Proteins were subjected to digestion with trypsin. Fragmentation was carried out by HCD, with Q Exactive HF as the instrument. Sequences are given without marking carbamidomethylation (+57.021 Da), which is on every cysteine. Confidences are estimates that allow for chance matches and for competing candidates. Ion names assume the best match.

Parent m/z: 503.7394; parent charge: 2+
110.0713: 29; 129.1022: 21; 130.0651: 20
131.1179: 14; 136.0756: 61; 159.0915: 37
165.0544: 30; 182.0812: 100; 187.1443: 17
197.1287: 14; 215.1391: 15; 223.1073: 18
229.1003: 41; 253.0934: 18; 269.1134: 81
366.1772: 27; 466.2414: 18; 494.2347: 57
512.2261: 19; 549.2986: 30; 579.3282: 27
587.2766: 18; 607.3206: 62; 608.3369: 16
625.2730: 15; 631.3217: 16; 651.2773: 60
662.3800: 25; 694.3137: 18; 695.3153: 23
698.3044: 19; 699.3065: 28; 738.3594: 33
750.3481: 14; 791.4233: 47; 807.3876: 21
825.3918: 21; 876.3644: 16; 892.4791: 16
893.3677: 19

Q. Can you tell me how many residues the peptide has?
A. It contains 8 residues.

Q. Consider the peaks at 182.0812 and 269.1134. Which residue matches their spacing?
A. The gap is 87.0322, which matches serine (S), residue mass 87.0320.

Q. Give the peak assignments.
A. {"y1 +Y": 182.0812, "y2 +S": 269.1134, "b4": 494.2347, "b5 +I": 607.3206, "b6 +M": 738.3594, "b7 +S": 825.3918, "b7-H2O": 807.3876, "a4": 466.2414, "a5": 579.3282, "int. DH": 253.0934, "int. DHI": 366.1772, "imm. H": 110.0713, "imm. Y": 136.0756}

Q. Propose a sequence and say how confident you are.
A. IQDHIMSY
Confidence: 0.99

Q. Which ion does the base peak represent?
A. That peak, m/z 182.0812, is y1: the last residue (Y), charge 1+.

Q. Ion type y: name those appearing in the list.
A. y1 and y2.

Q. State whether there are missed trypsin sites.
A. Zero missed sites.